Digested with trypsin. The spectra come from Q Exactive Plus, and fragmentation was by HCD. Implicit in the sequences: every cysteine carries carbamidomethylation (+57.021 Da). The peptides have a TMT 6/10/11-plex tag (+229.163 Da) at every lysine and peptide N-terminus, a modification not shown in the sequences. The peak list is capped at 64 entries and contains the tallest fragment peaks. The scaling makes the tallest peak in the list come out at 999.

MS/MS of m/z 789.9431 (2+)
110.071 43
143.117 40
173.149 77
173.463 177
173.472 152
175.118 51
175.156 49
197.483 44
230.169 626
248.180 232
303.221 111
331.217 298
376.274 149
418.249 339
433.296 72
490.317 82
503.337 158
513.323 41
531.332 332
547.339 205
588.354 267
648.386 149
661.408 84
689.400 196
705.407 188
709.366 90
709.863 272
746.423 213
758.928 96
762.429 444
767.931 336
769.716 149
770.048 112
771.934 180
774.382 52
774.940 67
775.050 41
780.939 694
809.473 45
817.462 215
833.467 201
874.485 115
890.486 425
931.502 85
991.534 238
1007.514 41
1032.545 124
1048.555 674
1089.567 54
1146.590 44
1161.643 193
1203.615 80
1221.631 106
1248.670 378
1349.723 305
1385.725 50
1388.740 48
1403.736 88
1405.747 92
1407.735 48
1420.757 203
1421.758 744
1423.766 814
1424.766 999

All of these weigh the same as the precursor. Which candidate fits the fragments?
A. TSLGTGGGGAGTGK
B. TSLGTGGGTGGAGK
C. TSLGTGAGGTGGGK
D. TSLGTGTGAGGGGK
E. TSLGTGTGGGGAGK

Final answer: C, TSLGTGAGGTGGGK.

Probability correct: 99%
Assigned peaks:
230.169: cleaved tag
303.221: a1
331.217: b1
376.274: y1
418.249: b2
433.296: y2
490.317: y3
503.337: a3
513.323: b3-H2O
531.332: b3
547.339: y4
588.354: b4
648.386: y5
661.408: a5
689.400: b5
705.407: y6
746.423: b6
762.429: y7
780.939: prec-H2O(2+)
817.462: b7
833.467: y8
874.485: b8
890.486: y9
931.502: b9
991.534: y10
1032.545: b10
1048.555: y11
1089.567: b11
1146.590: b12
1161.643: y12
1203.615: b13
1248.670: y13